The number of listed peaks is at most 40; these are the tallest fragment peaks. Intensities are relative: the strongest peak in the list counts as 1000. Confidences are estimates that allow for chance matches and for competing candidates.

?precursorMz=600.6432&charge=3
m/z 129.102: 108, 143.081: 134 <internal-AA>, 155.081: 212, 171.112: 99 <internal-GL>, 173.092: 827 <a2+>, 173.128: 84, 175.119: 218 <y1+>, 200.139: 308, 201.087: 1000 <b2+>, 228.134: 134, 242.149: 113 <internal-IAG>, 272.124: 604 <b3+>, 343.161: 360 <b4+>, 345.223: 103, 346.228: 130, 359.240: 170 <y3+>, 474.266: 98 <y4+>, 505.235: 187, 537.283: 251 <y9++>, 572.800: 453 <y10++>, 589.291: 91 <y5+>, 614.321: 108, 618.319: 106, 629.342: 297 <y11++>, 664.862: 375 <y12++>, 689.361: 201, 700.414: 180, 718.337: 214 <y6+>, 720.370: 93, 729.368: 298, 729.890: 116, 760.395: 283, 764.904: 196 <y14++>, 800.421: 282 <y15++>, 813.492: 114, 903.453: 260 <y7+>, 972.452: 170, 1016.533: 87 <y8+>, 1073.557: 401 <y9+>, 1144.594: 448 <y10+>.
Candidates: {"AEAAEAIAGLK(+57.02)EDDAIR": "fairly confident, 90%"}
PTMs: carbamidomethylation on K11 | Chemical formula: C75H126N22O29 | Mass error: +0.9 ppm | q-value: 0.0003

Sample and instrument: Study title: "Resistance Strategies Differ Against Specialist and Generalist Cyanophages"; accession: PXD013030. Recorded for this sample: organism: Synechococcus; treatment: cyanophage infection. The enzyme used for digestion was trypsin. The measurements used Q Exactive as the mass spectrometer and HCD for fragmentation.